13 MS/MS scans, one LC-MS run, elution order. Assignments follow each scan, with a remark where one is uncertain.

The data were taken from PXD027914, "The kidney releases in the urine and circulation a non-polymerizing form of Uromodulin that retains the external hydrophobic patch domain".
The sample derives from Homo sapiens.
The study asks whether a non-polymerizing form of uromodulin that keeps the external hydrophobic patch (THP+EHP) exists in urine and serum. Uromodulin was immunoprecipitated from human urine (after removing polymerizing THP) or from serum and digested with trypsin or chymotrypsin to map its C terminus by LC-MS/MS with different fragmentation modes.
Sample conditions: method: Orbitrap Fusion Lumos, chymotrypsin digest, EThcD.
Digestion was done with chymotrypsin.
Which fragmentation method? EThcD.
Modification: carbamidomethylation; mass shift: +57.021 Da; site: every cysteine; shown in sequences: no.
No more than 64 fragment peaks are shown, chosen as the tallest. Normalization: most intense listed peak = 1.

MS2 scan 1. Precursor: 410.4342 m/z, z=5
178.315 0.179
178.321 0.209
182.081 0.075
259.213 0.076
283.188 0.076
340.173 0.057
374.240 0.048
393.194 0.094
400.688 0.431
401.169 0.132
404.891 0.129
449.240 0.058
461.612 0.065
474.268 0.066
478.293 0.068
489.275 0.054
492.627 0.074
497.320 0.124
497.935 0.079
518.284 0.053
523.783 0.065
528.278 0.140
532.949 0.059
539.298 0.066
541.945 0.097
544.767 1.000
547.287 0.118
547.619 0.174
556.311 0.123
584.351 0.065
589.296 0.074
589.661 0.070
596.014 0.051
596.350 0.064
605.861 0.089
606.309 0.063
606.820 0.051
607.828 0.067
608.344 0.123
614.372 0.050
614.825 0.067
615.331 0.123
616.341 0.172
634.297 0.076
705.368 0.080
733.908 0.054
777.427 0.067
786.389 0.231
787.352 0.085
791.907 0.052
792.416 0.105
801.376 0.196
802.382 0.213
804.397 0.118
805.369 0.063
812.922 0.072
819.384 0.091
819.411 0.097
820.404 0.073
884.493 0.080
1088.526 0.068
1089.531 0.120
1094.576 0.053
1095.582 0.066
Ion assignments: 182.08 -> y1 +Y, 449.24 -> y4 +PAV, 1094.58 -> z10, 489.28 -> z13^3+ +KSR, 518.28 -> z14^3+ +S, 589.66 -> z16^3+ +TI, 283.19 -> c2 +KH, 497.32 -> c4 +TI, 584.35 -> c5 +S, 478.29 -> c8^2+ +KSR, 461.61 -> c12^3+, 547.29 -> y10-NH3^2+, 1095.58 -> z10+H
Peptide call: KHTISKSREVAKHPPAVY
ID confidence: 0.90

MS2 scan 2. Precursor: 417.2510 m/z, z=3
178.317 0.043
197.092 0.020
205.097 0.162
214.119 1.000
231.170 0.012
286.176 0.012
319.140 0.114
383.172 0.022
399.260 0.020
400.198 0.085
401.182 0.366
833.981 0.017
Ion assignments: nothing assigned
Peptide call: SITTTKIKGTSL
ID confidence: 0.60
Other candidates: something else 0.40

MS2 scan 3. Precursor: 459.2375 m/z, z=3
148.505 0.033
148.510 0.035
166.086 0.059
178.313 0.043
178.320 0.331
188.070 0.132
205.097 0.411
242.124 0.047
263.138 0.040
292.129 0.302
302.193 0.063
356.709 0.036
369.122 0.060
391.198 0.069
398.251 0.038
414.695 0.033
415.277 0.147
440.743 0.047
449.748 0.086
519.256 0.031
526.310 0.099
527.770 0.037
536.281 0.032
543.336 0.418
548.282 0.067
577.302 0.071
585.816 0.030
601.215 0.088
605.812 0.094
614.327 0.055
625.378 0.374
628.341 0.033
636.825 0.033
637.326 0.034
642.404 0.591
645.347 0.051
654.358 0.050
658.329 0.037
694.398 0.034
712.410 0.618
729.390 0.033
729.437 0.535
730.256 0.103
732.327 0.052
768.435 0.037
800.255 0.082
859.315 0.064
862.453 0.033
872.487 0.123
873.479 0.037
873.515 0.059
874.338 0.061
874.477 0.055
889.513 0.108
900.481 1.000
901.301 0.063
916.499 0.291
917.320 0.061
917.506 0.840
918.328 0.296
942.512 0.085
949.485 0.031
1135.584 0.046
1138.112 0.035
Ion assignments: 166.09 -> y1 +F, 862.45 -> z8, 949.49 -> z9 +S, 1135.58 -> z11 +SV, 636.83 -> z12^2+ +H, 527.77 -> b10^2+, 577.30 -> b11^2+ +V, 605.81 -> b12^2+ +G, 242.12 -> c2 +SH, 628.34 -> c6, 729.39 -> c7 +T, 942.51 -> c9 +RG, 536.28 -> c10^2+ +E, 585.82 -> c11^2+ +V, 614.33 -> c12^2+ +G, 205.10 -> y2-H2O, 519.26 -> b10-NH3^2+, 637.33 -> z12^2+ isotope
Peptide call: SHSVSLTRGEVGF
ID confidence: 0.90

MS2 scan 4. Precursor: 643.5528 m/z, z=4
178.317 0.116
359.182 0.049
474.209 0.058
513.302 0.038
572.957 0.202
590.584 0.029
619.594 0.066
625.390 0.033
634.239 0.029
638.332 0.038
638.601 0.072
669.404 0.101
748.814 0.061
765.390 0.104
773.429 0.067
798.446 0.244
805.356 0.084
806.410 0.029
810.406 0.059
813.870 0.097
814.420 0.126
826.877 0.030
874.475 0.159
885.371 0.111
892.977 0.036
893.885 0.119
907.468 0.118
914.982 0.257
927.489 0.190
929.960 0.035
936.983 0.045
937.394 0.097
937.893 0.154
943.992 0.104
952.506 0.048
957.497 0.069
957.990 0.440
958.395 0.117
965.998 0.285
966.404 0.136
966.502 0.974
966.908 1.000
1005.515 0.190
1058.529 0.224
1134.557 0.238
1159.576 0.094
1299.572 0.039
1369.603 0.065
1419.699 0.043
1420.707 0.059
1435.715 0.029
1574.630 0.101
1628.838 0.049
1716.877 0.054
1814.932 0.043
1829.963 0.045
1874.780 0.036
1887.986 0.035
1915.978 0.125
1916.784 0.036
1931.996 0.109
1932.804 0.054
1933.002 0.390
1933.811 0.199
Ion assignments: 810.41 -> c7-H
Peptide call: VHLEPMSHELPCGHTQTVQAHY
ID confidence: 0.60
Other candidates: something else 0.40

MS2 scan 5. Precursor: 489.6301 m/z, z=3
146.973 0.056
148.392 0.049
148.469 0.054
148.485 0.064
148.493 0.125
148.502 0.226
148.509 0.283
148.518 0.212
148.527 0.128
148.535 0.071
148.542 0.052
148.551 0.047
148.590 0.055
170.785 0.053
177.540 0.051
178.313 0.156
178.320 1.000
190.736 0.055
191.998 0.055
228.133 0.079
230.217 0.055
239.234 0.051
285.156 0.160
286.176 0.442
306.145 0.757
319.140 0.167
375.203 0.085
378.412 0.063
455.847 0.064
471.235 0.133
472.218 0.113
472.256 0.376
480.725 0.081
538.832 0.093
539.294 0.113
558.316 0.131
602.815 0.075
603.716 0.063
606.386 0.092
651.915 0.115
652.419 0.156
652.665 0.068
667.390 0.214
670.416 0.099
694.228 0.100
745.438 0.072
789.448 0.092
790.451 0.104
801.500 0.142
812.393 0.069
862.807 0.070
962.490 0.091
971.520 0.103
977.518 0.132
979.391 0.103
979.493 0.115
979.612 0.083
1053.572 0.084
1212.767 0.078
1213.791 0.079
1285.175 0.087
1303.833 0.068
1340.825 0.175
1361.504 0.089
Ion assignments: 801.50 -> z7, 606.39 -> z11^2+, 670.42 -> z12^2+ +Q, 539.29 -> c5, 667.39 -> c6 +K, 538.83 -> c10^2+, 651.92 -> c12^2+ +LI, 1212.77 -> z11+H, 1340.83 -> z12+H, 652.42 -> c12^2+ isotope
Peptide call: (pyro)-QQKPGKAPKLLIY
ID confidence: 0.90

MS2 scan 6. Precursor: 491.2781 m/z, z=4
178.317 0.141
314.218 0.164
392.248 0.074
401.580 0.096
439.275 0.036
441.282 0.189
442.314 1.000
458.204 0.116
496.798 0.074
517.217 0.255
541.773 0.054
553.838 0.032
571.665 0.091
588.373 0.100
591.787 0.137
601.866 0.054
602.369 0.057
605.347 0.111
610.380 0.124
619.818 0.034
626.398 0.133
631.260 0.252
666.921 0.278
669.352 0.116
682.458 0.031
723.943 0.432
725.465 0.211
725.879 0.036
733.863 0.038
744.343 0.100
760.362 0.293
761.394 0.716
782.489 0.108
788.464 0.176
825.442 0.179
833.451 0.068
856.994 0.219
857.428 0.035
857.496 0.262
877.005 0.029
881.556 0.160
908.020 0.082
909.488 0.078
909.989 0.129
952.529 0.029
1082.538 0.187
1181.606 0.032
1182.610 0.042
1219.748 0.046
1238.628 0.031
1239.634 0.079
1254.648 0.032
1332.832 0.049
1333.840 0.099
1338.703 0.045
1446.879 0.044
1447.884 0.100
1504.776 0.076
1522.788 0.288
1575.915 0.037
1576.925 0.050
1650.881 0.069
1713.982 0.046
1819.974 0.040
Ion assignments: 760.36 -> y6, 1254.65 -> y11, 833.45 -> y15^2+, 517.22 -> z4, 631.26 -> z5 +N, 744.34 -> z6 +L, 857.43 -> z7 +I, 1082.54 -> z9 +QP, 541.77 -> z9^2+, 1181.61 -> z10 +V, 1238.63 -> z11 +G, 619.82 -> z11^2+, 669.35 -> z12^2+ +V, 761.39 -> z14^2+ +SP, 825.44 -> z15^2+ +K, 909.49 -> z17^2+ +AP, 496.80 -> b10^2+, 601.87 -> b12^2+ +PI, 401.58 -> b12^3+, 439.28 -> b13^3+ +L, 314.22 -> c3 +KAP, 442.31 -> c4 +K, 626.40 -> c6 +SP, 725.47 -> c7 +V, 782.49 -> c8 +G, 881.56 -> c9 +V, 441.28 -> c9^2+, 553.84 -> c11^2+ +QP, 1219.75 -> c12 +I, 610.38 -> c12^2+, 1332.83 -> c13 +L, 666.92 -> c13^2+, 1446.88 -> c14 +N, 723.94 -> c14^2+, 1575.92 -> c15 +E, 788.46 -> c15^2+, 856.99 -> c16^2+ +H, 571.67 -> c16^3+, 605.35 -> c17^3+ +T, 1182.61 -> z10+H, 1239.63 -> z11+H, 1338.70 -> z12+H, 1522.79 -> z14+H, 1650.88 -> z15+H, 602.37 -> b12^2+ isotope, 857.50 -> c16^2+ isotope, 909.99 -> z17^2+ isotope, 1576.93 -> c15 isotope
Peptide call: KAPKSPVGVQPILNEHTF
ID confidence: 0.99

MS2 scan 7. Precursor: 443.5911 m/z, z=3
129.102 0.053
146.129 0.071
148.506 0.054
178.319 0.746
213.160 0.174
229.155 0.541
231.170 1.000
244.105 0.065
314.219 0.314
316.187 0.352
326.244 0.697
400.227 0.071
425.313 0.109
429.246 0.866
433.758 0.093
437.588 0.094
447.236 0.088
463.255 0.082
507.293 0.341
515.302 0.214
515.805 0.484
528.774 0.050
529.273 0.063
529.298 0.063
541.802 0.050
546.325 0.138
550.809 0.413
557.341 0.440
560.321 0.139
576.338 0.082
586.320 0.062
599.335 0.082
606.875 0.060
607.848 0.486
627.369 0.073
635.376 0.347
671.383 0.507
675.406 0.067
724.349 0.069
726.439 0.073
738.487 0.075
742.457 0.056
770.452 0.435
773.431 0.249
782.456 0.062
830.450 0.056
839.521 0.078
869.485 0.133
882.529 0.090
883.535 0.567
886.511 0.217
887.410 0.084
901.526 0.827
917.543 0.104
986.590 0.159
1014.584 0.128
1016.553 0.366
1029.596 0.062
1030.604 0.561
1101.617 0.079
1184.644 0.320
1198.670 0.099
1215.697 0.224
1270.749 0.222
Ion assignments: 229.16 -> y2 +PL, 316.19 -> y3 +S, 463.26 -> y4 +F, 576.34 -> y5 +I, 675.41 -> y6 +V, 917.54 -> y8 +KN, 447.24 -> z4, 560.32 -> z5 +I, 773.43 -> z7 +NV, 901.53 -> z8 +K, 1016.55 -> z9 +D, 1184.64 -> z11 +AP, 433.76 -> b8^2+, 507.29 -> b9^2+ +F, 550.81 -> b10^2+ +S, 599.34 -> b11^2+ +P, 146.13 -> c1 +K, 314.22 -> c3 +AP, 429.25 -> c4 +D, 557.34 -> c5 +K, 671.38 -> c6 +N, 770.45 -> c7 +V, 883.54 -> c8 +I, 1030.60 -> c9 +F, 515.81 -> c9^2+, 607.85 -> c11^2+ +SP, 541.80 -> b10-H2O^2+, 882.53 -> c8-H, 1029.60 -> c9-H, 437.59 -> p-H2O^3+, 213.16 -> int. VI
Peptide call: KAPDKNVIFSPL
ID confidence: 0.99

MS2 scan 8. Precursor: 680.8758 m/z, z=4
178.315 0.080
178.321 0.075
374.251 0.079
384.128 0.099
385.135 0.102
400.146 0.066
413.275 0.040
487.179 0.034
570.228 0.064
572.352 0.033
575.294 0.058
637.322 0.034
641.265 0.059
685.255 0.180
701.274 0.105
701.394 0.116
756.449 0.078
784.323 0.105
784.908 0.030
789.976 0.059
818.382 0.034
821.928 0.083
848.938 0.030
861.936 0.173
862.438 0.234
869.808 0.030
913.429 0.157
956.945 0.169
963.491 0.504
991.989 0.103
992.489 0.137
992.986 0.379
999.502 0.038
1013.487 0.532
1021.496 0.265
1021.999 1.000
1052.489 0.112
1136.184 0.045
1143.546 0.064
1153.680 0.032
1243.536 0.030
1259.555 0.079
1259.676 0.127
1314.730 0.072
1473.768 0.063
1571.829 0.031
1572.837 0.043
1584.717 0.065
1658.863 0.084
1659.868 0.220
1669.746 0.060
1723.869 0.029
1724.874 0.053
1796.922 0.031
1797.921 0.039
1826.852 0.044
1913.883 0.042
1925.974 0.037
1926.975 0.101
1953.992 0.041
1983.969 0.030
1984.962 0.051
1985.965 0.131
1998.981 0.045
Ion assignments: 1153.68 -> z11, 789.98 -> z15^2+, 1259.68 -> b23^2+, 818.38 -> c7, 1143.55 -> c10 +DLP, 784.91 -> c14^2+, 848.94 -> c15^2+ +Q, 1797.92 -> c16 +T
Peptide call: TCTVTHTDLPSPLKQTISRPKGVAL
ID confidence: 0.90

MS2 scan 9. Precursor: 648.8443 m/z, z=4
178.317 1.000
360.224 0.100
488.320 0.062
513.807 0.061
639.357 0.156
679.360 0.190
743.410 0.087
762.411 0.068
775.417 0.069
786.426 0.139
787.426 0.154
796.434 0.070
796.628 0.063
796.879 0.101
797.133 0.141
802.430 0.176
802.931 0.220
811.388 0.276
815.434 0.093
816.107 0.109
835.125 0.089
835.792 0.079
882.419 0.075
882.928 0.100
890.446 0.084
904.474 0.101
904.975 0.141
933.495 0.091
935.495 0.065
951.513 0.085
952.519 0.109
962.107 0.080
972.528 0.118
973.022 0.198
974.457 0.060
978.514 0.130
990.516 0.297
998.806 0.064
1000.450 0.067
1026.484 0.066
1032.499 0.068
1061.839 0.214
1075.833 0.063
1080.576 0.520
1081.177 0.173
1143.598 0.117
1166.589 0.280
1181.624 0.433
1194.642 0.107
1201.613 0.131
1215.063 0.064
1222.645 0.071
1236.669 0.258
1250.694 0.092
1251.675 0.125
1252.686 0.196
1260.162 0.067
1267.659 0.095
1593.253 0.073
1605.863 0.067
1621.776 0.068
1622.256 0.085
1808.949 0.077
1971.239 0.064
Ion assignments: 802.43 -> z14^2+, 904.47 -> z16^2+ +FG, 639.36 -> c6, 786.43 -> c7 +F, 933.50 -> c8 +F, 990.52 -> c9 +G, 1201.61 -> c11 +NP, 679.36 -> c12^2+ +R, 743.41 -> c13^2+ +K, 796.43 -> c21^3+, 1222.65 -> c22^2+ +G, 815.43 -> c22^3+, 1808.95 -> z16+H, 802.93 -> z14^2+ isotope, 904.98 -> z16^2+ isotope
Peptide call: VPPRDGFFGNPRKSKLICQATGF
ID confidence: 0.90

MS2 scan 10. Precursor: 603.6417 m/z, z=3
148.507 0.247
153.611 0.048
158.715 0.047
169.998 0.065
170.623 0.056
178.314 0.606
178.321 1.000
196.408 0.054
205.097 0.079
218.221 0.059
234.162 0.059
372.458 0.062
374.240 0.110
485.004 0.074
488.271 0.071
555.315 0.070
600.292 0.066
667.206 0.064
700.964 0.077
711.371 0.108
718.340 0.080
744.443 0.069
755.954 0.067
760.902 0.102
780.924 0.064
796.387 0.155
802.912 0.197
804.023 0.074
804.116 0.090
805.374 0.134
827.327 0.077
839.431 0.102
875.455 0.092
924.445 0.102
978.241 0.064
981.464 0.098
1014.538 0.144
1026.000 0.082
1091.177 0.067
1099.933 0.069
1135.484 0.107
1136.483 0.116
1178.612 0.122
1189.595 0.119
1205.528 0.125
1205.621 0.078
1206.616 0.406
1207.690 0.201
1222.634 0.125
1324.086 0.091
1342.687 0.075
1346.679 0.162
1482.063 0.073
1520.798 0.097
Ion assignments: 205.10 -> y1 +W, 796.39 -> z7, 924.45 -> z8 +Q, 981.46 -> z9 +G, 839.43 -> z15^2+, 802.91 -> b15^2+, 374.24 -> c3 +DLK, 1014.54 -> c9, 1222.63 -> c11 +AH, 711.37 -> c13^2+ +AQ, 1520.80 -> c14 +V, 760.90 -> c14^2+, 718.34 -> y13-NH3^2+
Peptide call: DLKCVVPGQAHAQVTW
ID confidence: 0.99

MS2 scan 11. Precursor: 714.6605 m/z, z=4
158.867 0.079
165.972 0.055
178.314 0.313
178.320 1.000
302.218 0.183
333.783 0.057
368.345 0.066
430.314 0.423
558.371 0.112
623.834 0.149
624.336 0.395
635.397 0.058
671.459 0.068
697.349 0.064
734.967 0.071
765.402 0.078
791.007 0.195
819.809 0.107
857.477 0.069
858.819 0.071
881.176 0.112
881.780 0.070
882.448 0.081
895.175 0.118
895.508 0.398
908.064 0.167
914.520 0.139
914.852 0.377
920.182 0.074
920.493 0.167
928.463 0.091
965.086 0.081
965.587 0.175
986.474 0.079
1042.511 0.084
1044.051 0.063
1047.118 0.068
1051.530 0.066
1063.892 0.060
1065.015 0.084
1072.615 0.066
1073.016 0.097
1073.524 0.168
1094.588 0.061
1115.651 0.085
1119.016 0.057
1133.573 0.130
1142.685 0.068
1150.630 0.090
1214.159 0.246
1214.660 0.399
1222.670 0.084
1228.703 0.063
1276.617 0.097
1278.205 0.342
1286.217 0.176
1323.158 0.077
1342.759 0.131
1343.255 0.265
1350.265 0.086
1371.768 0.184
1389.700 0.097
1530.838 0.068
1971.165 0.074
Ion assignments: 1286.22 -> y22^2+, 1350.27 -> y23^2+ +K, 765.40 -> z7, 928.46 -> z8 +Y, 1042.51 -> z9 +N, 1276.62 -> z11 +HP, 1389.70 -> z12 +L, 1044.05 -> z18^2+, 1214.16 -> z21^2+ +QLV, 1278.21 -> z22^2+ +K, 895.18 -> z23^3+ +K, 302.22 -> c3 +VGK, 430.31 -> c4 +K, 558.37 -> c5 +Q, 671.46 -> c6 +L, 635.40 -> c11^2+, 791.01 -> c14^2+ +VVL, 908.06 -> c16^2+ +HP, 965.09 -> c17^2+ +N, 1228.70 -> c21^2+, 1342.76 -> c23^2+ +DI, 895.51 -> c23^3+, 914.52 -> c24^3+ +G, 857.48 -> y15-H2O^2+, 914.85 -> c24^3+ isotope, 965.59 -> c17^2+ isotope, 1214.66 -> z21^2+ isotope, 1343.26 -> c23^2+ isotope
Peptide call: VGKKQLVEIEKVVLHPNYHQVDIGL
ID confidence: 0.99

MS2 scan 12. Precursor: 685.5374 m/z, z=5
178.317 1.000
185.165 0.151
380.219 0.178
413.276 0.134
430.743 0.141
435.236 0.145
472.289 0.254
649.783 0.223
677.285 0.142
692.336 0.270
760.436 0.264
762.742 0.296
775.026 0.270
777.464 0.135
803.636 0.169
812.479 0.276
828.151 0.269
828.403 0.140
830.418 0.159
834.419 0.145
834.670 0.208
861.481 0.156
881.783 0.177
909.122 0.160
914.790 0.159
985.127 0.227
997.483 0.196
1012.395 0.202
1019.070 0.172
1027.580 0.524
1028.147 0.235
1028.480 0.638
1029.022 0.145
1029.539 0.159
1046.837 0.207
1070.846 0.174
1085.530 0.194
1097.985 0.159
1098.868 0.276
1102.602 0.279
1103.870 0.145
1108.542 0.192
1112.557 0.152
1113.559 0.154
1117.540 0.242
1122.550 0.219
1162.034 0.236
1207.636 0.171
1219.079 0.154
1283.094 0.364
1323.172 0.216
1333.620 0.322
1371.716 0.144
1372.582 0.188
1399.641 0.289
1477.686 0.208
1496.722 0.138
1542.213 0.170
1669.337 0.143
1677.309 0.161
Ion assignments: 1103.87 -> y28^3+, 472.29 -> z4, 380.22 -> z6^2+ +MR, 430.74 -> z7^2+ +T, 1102.60 -> z9 +IE, 777.46 -> z13^2+, 997.48 -> z25^3+, 435.24 -> c4, 692.34 -> c6 +QE, 1012.40 -> c8 +CC, 1097.99 -> c19^2+, 1162.03 -> c20^2+ +K, 775.03 -> c20^3+, 1283.09 -> c22^2+ +IE, 1333.62 -> c23^2+ +T, 985.13 -> c25^3+ +MR, 1028.15 -> c26^3+ +E, 1070.85 -> c27^3+ +K, 760.44 -> z6+H, 861.48 -> z7+H, 1028.48 -> c26^3+ isotope
Peptide call: NGVFQECCQAEDKGACLLPKIETMREKVL
ID confidence: 0.90

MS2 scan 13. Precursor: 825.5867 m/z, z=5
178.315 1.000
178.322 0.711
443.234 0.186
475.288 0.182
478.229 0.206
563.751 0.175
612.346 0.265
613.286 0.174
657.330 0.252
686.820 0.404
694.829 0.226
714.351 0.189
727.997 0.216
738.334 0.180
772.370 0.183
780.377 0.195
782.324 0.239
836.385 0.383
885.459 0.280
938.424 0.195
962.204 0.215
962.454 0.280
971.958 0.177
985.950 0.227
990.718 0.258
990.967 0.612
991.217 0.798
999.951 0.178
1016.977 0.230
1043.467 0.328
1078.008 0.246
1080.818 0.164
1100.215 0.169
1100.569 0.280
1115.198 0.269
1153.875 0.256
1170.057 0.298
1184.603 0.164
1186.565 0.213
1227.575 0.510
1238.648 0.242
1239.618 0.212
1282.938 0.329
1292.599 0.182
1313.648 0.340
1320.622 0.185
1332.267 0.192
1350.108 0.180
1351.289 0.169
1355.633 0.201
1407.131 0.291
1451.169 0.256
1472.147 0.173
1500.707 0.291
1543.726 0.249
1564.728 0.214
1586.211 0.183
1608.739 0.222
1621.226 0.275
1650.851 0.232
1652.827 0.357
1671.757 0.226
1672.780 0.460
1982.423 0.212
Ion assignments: 694.83 -> y11^2+, 971.96 -> y17^2+, 1170.06 -> y21^2+, 780.38 -> y21^3+, 782.32 -> z6, 563.75 -> z9^2+ +ESK, 613.29 -> z10^2+ +V, 686.82 -> z11^2+ +F, 1078.01 -> z19^2+, 1227.58 -> z22^2+ +MPA, 1080.82 -> z29^3+, 1332.27 -> z35^3+, 728.00 -> b19^3+, 475.29 -> c4, 612.35 -> c5 +H, 772.37 -> c6 +C, 885.46 -> c7 +I, 443.23 -> c7^2+, 1184.60 -> c10 +AEV, 1313.65 -> c11 +E, 657.33 -> c11^2+, 714.35 -> c12^2+ +N, 1671.76 -> c14 +DE, 836.39 -> c14^2+, 985.95 -> c17^2+ +MPA, 1043.47 -> c18^2+ +D, 1564.73 -> c28^2+, 1115.20 -> c30^3+ +SK, 1186.57 -> c32^3+ +DV, 1320.62 -> c35^3+ +CKN
Peptide call: LEKSHCIAEVENDEMPADLPSLAADFVESKDVCKNY
ID confidence: 0.99